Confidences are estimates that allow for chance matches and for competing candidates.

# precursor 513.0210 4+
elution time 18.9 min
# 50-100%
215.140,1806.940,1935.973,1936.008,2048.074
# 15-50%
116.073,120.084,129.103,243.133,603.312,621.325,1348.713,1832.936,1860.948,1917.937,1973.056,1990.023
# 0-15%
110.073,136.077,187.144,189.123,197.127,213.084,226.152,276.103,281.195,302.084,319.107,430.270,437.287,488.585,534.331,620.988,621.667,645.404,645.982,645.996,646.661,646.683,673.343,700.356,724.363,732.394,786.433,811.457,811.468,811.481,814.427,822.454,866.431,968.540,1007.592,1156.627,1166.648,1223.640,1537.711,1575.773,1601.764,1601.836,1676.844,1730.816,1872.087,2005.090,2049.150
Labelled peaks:
189.123 y2
1348.713 y12
732.394 y13^2
488.585 y13^3
1806.940 y16
1935.973 y17
645.996 y17^3
243.133 b2
1860.948 b16
620.988 b16^3
1575.773 y14-17
1676.844 y15-17
1917.937 y17-18
215.140 a2
1832.936 a16
Candidates, best first:
1) IELTEDRRAFAARMAEIG (90%)
Formula: C87H145N27O28S | Precursor mass error: +3.7 ppm | Intensity explained: 44% | Bond coverage: 5 of 17 | Source protein: Multifunctional protein CAD (CAD, P27708) | Location: 509-526 | Order taken from the database: L3-E5, R7-E16, I17-G18

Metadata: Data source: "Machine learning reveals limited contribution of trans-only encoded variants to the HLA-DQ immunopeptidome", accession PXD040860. Sample species: Homo sapiens. Sample conditions: run type: fraction series; strain: IHW09090; material: HLA-homozygous B lymphoblastoid cells; medium: RPMI with 15% fetal bovine serum and sodium pyruvate; extract: HLA-DQ-bound peptides (SPVL3 antibody affinity eluate); fraction: RP-HPLC fraction 22. Proteolytic digestion was not part of the sample preparation. These spectra were measured on TripleTOF 5600.